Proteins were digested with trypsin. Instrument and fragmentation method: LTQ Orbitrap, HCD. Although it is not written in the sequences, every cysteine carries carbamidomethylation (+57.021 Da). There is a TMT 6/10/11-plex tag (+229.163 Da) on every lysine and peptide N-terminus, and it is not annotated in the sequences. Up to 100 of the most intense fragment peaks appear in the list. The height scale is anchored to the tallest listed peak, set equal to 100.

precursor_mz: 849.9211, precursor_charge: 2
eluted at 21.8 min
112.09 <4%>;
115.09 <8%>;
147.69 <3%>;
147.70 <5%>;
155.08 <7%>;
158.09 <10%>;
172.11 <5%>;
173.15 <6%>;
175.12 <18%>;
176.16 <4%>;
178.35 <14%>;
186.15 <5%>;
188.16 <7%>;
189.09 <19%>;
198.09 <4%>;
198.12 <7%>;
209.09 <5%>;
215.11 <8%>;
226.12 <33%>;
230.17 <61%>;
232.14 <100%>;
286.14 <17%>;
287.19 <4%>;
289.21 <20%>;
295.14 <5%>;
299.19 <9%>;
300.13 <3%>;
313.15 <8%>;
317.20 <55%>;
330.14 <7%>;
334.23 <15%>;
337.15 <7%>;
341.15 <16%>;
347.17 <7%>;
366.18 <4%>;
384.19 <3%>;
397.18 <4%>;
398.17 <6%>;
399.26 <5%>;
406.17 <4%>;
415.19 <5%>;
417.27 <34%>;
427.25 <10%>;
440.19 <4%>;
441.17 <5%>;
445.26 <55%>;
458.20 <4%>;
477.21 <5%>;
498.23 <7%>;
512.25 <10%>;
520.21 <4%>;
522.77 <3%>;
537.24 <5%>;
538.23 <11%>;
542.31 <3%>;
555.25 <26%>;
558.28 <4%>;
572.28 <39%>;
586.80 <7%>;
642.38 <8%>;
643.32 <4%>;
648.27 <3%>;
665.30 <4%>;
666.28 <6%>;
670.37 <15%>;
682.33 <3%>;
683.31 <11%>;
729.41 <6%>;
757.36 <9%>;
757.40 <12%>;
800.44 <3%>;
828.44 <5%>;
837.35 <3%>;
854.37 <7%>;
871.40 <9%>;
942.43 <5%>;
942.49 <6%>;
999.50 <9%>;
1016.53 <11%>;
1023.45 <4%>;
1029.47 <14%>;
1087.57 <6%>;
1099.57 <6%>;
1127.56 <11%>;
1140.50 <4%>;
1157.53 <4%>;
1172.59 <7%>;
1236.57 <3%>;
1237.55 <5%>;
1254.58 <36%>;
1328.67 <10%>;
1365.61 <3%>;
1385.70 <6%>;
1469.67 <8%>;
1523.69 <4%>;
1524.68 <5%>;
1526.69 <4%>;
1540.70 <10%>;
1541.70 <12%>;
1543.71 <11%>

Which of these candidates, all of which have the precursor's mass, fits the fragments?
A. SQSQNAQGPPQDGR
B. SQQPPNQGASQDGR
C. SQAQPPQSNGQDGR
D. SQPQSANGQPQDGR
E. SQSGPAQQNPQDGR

SQPQSANGQPQDGR, listed as D. Tally of matched b and y ions: 8 for A, 8 for B, 6 for C, 19 for D and 10 for E.

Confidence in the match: 0.99
Annotated peaks:
112.09,Imm-R-NH3
158.09,y1-NH3
175.12,y1
198.12,int QP-CO
215.11,y2-NH3
226.12,int QP
230.17,whole tag
232.14,y2
289.21,a1
295.14,int PQS-H2O
300.13,int NGQ
313.15,int PQS
317.20,b1
330.14,y3-NH3
341.15,int PQD
347.17,y3
384.19,int PQSA
397.18,int NGQP
398.17,int PQDG
417.27,a2
427.25,b2-H2O
445.26,b2
458.20,y4-NH3
498.23,int PQSAN
542.31,b3
555.25,y5-NH3
572.28,y5
642.38,a4
670.37,b4
682.33,y6-H2O
683.31,y6-NH3
729.41,a5
757.36,y7
757.40,b5
800.44,a6
828.44,b6
854.37,y8-NH3
871.40,y8
942.43,y9
942.49,b7
999.50,b8
1029.47,y10
1099.57,a9
1127.56,b9
1140.50,y11-NH3
1157.53,y11
1236.57,y12-H2O
1237.55,y12-NH3
1254.58,y12
1365.61,y13-NH3